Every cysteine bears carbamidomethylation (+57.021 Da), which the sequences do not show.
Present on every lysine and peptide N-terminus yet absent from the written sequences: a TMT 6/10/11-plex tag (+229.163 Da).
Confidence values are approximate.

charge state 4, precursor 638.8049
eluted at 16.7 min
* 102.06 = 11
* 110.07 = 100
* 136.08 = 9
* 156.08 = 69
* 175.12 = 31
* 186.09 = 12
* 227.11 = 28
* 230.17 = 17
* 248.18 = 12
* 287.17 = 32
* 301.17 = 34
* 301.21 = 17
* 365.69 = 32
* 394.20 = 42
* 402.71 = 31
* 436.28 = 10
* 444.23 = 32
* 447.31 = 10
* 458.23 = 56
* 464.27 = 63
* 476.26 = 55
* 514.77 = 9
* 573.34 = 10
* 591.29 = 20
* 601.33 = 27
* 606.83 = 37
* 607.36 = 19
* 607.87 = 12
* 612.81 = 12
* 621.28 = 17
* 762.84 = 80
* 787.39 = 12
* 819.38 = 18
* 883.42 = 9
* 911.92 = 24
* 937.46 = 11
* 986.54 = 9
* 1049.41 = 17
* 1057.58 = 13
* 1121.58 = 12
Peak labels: 175.12 (y1 +R), 476.26 (y4 +IGM), 591.29 (y5 +D), 621.28 (y10++), 762.84 (y13++ +PAD), 819.38 (y14++ +L), 883.42 (y15++ +Q), 911.92 (y16++ +G), 301.21 (b1 +A), 464.27 (b2 +Y), 601.33 (b3 +H), 301.17 (b3++), 365.69 (b4++ +E), 787.39 (b5 +G), 394.20 (b5++), 458.23 (b6++ +Q), 514.77 (b7++ +L), 436.28 (a2), 573.34 (a3), 186.09 (internal-GQ), 102.06 (imm. E), 110.07 (imm. H), 136.08 (imm. Y), 230.17 (whole tag)
Leading candidate: AYHEGQLPADRDYTDDIGMR 99%
Calculated mass: 2551.1964 Da
Precursor mass error: -2.3 ppm
Matched intensity: 67%
Bond coverage: 11 of 19
Protein: Histidinol dehydrogenase (hisD, A0A3T1CHC3)
Location: 97-116
Species: Qipengyuania flava
Neutral mass: 2551.190 Da

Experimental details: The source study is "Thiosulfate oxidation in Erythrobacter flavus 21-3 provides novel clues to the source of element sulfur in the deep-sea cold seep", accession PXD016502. Taxonomy: Qipengyuania flava. The study asks how the cold-seep bacterium Erythrobacter flavus 21-3, which lacks the Sox complex, oxidises thiosulfate and makes zero-valent sulfur. TMT proteomics compared cells grown in 2216E medium with or without 40 mM thiosulfate, harvested at 18 h and 36 h, in three biological replicates. Candidate genes were then tested with knockout mutants. The digest was prepared with trypsin. Spectra were acquired by HCD fragmentation; the instrument was Q Exactive Plus.